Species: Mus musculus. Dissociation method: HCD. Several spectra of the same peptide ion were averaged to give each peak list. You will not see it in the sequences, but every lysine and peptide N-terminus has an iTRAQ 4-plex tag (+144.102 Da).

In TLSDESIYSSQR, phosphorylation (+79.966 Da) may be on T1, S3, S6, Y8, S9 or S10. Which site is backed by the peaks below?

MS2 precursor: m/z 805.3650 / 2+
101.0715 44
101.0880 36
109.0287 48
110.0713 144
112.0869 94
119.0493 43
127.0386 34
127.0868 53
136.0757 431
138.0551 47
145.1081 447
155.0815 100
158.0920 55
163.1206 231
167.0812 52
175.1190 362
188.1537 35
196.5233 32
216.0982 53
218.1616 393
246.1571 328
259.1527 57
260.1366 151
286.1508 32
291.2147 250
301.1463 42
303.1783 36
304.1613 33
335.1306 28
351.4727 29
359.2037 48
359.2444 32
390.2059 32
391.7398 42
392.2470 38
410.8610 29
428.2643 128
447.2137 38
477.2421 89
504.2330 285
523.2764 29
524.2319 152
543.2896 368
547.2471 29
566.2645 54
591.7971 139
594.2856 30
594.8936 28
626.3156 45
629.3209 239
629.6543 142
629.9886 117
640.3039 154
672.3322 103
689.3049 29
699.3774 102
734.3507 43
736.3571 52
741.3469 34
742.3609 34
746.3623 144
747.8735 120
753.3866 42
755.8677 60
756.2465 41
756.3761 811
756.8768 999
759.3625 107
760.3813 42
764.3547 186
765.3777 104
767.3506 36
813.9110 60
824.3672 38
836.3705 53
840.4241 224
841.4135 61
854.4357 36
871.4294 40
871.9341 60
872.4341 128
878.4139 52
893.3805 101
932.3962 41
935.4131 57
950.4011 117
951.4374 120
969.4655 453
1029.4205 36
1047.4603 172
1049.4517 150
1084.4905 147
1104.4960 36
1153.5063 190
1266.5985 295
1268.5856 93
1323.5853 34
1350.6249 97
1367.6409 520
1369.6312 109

Localized to S3: TLS[Phospho]DESIYSSQR. Judged by b1 at 246.1571 and b2 at 359.2444, the fit is to S3 and not to T1. The site that agrees with y7 at 840.4241, y8 at 969.4655 and y9 at 1084.4905 is S3 and not S6. It is S3, and not Y8, that fits y5 at 640.3039, y7 at 840.4241 and y8 at 969.4655.

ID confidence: 99%
Assigned peaks:
ion	m/z
Imm-Q	101.07
Imm-R-NH3	112.09
Imm-Y	136.08
cleaved tag	145.11
y1-NH3	158.09
y1	175.12
internal SQ	216.10
a1	218.16
b1	246.16
y2-NH3	286.15
y2	303.18
b2	359.24
y3	390.21
b3-H3PO4	428.26
y4	477.24
b4-H3PO4	543.29
y5	640.30
b5-H3PO4	672.33
y6-NH3	736.36
y6	753.39
p-H3PO4++	756.38
p-H3PO4++ iso1	756.88
b6-H3PO4	759.36
y7	840.42
y7 iso1	841.41
y8	969.47
y9	1084.49
y10-H3PO4	1153.51
y11-H3PO4	1266.60